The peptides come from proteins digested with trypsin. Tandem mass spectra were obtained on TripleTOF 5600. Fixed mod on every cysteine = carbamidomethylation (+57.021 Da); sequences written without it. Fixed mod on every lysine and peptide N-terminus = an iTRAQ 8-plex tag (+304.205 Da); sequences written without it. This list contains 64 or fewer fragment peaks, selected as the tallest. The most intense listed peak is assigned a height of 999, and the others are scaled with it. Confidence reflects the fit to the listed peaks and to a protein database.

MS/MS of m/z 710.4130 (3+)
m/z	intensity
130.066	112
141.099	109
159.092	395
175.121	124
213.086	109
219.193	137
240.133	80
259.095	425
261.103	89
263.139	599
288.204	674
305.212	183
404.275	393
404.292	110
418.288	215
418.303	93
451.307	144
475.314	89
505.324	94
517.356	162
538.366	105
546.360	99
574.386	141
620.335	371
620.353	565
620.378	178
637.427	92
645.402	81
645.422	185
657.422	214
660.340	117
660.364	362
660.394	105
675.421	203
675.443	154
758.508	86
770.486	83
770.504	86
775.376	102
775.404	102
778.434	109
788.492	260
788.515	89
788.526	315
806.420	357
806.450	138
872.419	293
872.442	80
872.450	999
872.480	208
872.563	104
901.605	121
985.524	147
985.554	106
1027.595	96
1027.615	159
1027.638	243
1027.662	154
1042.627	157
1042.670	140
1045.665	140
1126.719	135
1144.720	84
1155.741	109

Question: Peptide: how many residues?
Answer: Length: 18 residues.

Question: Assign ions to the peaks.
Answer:
y1	175.121
y2	288.204
y6	660.364
y7	775.404
y8	872.450
y9	985.524
y15^2	778.434
b1	404.275
b2	517.356
b3	574.386
b4	675.443
b5	788.515
b6	901.605
b8	1045.665
b9	1144.720
b4-H2O	657.422
b5-H2O	770.504
b8-H2O	1027.638
b9-H2O	1126.719
intact tag	305.212

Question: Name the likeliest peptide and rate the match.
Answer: VIGTLLGSVLPDGTVDIR
How sure: confident

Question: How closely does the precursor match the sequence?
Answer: Calculated m/z: 710.4210; error: -11.2 ppm.

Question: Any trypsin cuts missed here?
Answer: None.

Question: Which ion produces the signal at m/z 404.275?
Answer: Assignment for m/z 404.275: b1, i.e. the first residue (V), charge 1+.

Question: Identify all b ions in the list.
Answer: b1, b2, b3, b4, b5, b6, b8 and b9.